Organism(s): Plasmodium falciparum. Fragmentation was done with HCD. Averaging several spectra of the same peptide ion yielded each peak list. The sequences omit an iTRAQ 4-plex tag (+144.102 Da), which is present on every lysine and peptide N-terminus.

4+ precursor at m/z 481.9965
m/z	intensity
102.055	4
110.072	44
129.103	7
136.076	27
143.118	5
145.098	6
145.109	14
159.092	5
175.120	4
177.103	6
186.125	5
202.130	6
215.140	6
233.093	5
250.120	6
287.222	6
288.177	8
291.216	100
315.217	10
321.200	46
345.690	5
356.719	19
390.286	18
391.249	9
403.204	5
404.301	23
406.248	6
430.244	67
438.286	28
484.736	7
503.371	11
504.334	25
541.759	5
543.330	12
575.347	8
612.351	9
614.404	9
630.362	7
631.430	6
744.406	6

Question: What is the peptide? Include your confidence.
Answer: GIDLSNVNYDDHFK, probability 99%

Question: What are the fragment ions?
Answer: Imm-H (110.07); Imm-Y (136.08); intact tag (145.11); b1 (202.13); a2 (287.22); y3^2 (288.18); y1 (291.22); b2 (315.22); y4^2 (345.69); y5^2 (403.20); b3 (430.24); y2 (438.29); y6^2 (484.74); y7^2 (541.76); b4 (543.33); y3 (575.35); b5-H2O (612.35); b5 (630.36); b6 (744.41)